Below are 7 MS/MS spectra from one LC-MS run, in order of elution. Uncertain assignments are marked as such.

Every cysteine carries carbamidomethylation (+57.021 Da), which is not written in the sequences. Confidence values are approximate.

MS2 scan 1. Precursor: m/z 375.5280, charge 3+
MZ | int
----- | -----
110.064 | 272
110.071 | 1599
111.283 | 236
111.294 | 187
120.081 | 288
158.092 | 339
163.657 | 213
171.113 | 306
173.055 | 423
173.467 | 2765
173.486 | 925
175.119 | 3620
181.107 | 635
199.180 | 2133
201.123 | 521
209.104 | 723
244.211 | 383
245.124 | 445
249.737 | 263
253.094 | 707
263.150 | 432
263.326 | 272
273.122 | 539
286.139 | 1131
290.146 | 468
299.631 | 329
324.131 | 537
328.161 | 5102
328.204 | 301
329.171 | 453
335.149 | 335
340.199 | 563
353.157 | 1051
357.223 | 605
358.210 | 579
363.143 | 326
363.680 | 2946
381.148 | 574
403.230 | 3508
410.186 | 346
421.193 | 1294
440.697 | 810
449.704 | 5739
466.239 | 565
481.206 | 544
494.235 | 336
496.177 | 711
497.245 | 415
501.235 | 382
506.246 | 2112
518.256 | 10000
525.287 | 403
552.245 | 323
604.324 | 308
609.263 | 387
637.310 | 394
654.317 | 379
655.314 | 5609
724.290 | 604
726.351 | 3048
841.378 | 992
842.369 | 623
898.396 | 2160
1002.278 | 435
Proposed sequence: ILGDAHDLDR
Probability correct: 99%
Mods: none
Formula: C47H77N15O17
Share of listed intensity explained: 76%
Peptide ends: one end was not made by the enzyme
Peak identities: 175.119 y1 +R; 290.146 y2 +D; 403.230 y3 +L; 518.256 y4 +D; 655.314 y5 +H; 328.161 y5²⁺; 726.351 y6 +A; 363.680 y6²⁺; 841.378 y7 +D; 421.193 y7²⁺; 898.396 y8 +G; 449.704 y8²⁺; 506.246 y9²⁺ +L; 158.092 y1-NH3; 273.122 y2-NH3; 637.310 y5-H2O; 440.697 y8-H2O²⁺; 497.245 y9-H2O²⁺; 199.180 a2; 171.113 int LG; 173.055 int GD; 181.107 int AH-CO; 209.104 int AH; 253.094 int HD; 286.139 int LGD; 324.131 int DAH; 481.206 int HDLD; 110.071 imm(H)

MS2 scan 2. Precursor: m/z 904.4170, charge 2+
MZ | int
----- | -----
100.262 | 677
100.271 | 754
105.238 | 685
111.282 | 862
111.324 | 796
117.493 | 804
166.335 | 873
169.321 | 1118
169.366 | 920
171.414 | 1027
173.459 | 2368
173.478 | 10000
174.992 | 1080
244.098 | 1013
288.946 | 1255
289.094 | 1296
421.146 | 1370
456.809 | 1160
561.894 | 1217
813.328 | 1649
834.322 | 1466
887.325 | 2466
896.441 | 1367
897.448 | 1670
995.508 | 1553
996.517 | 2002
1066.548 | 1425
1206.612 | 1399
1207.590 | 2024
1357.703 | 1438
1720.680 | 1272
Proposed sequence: TTTVLNHEVAGTYCQN
Probability correct: 85%
Mods: only the fixed ones
Formula: C75H118N22O28S
Share of listed intensity explained: 22%
Protein match: Iron-sensing transcription factor Fep1 (fep1, B6JWL5)
Peptide ends: one end was not made by the enzyme
Peak identities: 421.146 y3 +CQN; 813.328 y7; 896.441 b8; 995.508 b9 +V; 1066.548 b10 +A; 1206.612 b12-H2O; 1207.590 b12-NH3

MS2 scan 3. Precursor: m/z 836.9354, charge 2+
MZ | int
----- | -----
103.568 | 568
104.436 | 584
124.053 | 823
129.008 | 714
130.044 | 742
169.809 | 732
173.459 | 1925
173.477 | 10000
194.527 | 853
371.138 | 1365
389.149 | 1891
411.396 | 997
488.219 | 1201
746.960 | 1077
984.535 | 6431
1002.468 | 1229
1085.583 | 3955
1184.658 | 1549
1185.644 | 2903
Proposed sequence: ECVVVTPPVTSSAPTK with an M+1 precursor
Probability correct: 90%
Mods: only the fixed ones
Formula: C72H122N18O25S
Share of listed intensity explained: 41%
Protein match: Alpha-aminoadipate reductase (lys1, B6JWU4)
Peak identities: 984.535 y10; 1085.583 y11 +T; 1184.658 y12 +V; 389.149 b3 +ECV; 488.219 b4 +V; 371.138 b3-H2O

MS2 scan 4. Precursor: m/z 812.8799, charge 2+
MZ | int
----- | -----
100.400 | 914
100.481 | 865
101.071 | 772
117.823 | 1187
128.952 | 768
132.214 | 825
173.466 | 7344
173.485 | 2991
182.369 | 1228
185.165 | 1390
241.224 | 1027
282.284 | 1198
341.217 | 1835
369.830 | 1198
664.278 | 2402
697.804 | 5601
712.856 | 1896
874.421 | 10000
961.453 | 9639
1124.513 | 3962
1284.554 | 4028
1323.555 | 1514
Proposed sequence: VLQCYSPLEGDDTK
Probability correct: 90%
Mods: only the fixed ones
Formula: C69H109N17O26S
Share of listed intensity explained: 63%
Protein match: Programmed cell death protein (tsr401, B6K1I1)
Peptide ends: one end was not made by the enzyme
Peak identities: 664.278 y6; 874.421 y8 +PL; 961.453 y9 +S; 1124.513 y10 +Y; 1284.554 y11 +C; 341.217 b3 +VLQ; 697.804 y12-H2O²⁺; 185.165 a2; 101.071 imm(Q)

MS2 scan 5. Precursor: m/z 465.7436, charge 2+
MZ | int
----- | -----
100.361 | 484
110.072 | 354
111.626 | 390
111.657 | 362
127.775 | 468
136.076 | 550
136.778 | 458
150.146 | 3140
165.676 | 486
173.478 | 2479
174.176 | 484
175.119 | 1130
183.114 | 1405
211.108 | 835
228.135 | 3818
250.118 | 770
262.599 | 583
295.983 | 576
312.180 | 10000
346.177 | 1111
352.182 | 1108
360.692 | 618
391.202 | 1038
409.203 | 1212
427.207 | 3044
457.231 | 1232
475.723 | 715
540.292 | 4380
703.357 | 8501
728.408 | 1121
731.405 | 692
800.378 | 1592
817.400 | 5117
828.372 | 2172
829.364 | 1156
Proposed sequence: LNYLDHR
Probability correct: 99%
Mods: none
Formula: C41H63N13O12
Share of listed intensity explained: 69%
Protein match: Arginase (SJAG_03398, B6K445)
Peptide ends: one end was not made by the enzyme
Peak identities: 175.119 y1 +R; 312.180 y2 +H; 427.207 y3 +D; 540.292 y4 +L; 703.357 y5 +Y; 352.182 y5²⁺; 817.400 y6 +N; 409.203 y6²⁺; 228.135 b2 +LN; 391.202 b3 +Y; 800.378 y6-NH3; 211.108 b2-NH3; 457.231 precursor-NH3²⁺; 110.072 imm(H); 136.076 imm(Y)

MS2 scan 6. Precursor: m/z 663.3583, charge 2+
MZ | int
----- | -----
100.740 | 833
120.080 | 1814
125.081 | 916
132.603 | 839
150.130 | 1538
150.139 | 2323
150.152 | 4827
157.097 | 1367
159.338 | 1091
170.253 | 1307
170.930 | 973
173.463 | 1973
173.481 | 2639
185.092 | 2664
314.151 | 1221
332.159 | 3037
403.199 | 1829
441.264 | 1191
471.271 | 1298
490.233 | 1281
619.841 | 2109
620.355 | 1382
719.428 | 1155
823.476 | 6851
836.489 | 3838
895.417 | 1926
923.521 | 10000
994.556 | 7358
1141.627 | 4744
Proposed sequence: SPFASGFLTGTIK
Probability correct: 90%
Mods: none
Formula: C62H96N14O18
Share of listed intensity explained: 56%
Protein match: Pyridoxal reductase (SJAG_01543, B6JY84)
Peptide ends: one end was not made by the enzyme
Peak identities: 836.489 y8; 923.521 y9 +S; 994.556 y10 +A; 1141.627 y11 +F; 619.841 y12²⁺ +P; 185.092 b2 +SP; 332.159 b3 +F; 403.199 b4 +A; 490.233 b5 +S; 314.151 b3-H2O; 157.097 a2; 120.080 imm(F)

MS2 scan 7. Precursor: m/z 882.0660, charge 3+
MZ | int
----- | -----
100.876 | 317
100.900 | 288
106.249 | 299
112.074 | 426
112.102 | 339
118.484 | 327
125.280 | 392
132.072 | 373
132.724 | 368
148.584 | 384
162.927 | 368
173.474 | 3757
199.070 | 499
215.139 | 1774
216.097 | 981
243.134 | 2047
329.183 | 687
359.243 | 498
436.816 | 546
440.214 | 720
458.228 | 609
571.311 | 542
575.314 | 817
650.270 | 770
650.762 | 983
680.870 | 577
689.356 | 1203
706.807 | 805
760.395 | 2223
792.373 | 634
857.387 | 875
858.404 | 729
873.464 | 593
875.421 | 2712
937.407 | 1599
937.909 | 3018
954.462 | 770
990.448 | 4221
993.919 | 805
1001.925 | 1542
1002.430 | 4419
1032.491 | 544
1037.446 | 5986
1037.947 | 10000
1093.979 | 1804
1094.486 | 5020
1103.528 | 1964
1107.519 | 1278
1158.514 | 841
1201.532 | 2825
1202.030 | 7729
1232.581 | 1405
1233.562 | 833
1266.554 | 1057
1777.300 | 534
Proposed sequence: no reliable match

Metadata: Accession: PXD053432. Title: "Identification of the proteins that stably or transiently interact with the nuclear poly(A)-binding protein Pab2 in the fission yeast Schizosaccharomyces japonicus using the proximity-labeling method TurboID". Organism of origin: Schizosaccharomyces japonicus. Sample details: material: vegetative cells; genotype: Pab2-TurboID fusion; treatment: bait: Pab2-TurboID proximity labeling; extract: streptavidin enrichment of biotinylated proteins. enzyme=trypsin. Spectra from Orbitrap Fusion, fragmentation method HCD.